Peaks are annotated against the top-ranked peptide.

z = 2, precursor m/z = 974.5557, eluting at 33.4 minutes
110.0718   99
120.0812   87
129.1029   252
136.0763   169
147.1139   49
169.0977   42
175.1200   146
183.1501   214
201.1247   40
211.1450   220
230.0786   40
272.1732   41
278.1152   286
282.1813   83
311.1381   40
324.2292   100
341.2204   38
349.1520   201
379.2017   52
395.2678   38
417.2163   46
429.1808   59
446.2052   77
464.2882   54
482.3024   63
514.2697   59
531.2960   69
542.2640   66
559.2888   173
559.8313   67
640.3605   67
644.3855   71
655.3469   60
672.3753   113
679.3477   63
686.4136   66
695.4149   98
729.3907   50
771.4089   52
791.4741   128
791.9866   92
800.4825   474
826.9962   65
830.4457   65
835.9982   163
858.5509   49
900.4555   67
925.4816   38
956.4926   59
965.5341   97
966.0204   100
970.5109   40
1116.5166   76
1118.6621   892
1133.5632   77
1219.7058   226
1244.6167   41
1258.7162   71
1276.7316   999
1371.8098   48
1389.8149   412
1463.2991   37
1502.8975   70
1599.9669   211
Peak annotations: [(175.1200, "y1 +R"), (858.5509, "y7"), (1118.6621, "y9 +PY"), (559.8313, "y9²⁺"), (1219.7058, "y10 +T"), (1276.7316, "y11 +G"), (1389.8149, "y12 +I"), (695.4149, "y12²⁺"), (1502.8975, "y13 +I"), (1599.9669, "y14 +P"), (800.4825, "y14²⁺"), (835.9982, "y15²⁺ +A"), (278.1152, "b2 +YN"), (349.1520, "b3 +A"), (446.2052, "b4 +P"), (559.2888, "b5 +I"), (672.3753, "b6 +I"), (729.3907, "b7 +G"), (830.4457, "b8 +T"), (1258.7162, "y11-H2O"), (1371.8098, "y12-H2O"), (686.4136, "y12-H2O²⁺"), (791.4741, "y14-H2O²⁺"), (826.9962, "y15-H2O²⁺"), (429.1808, "b4-NH3"), (542.2640, "b5-NH3"), (655.3469, "b6-NH3"), (531.2960, "a5"), (169.0977, "internal-AP"), (183.1501, "internal-PI-CO"), (211.1450, "internal-PI"), (282.1813, "internal-API"), (324.2292, "internal-PII"), (395.2678, "internal-APII"), (482.3024, "internal-PIIGT"), (136.0763, "imm Y")]
Hits:
1. YNAPIIGTPYTLELVKR (0.98)
PTMs: none | Formula: C91H146N22O25 | Calculated monoisotopic mass: 1947.0829 Da | Precursor error: +7.1 ppm | From protein: Ribonuclease J (rnj, Q6M173) | Location: 97-113 | Organism: Methanococcus maripaludis | Order not fixed by the main ion series: Y1-N2, P9-Y10, T11-K16

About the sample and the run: The study's record names Nitratidesulfovibrio vulgaris str. Hildenborough and Methanococcus maripaludis S2. Sample conditions: material: whole cells; medium: CCMA medium, anaerobic, 37 °C; time: stationary phase. The protease here was trypsin. Fragmentation was carried out by HCD, with Orbitrap Exploris 480 as the instrument.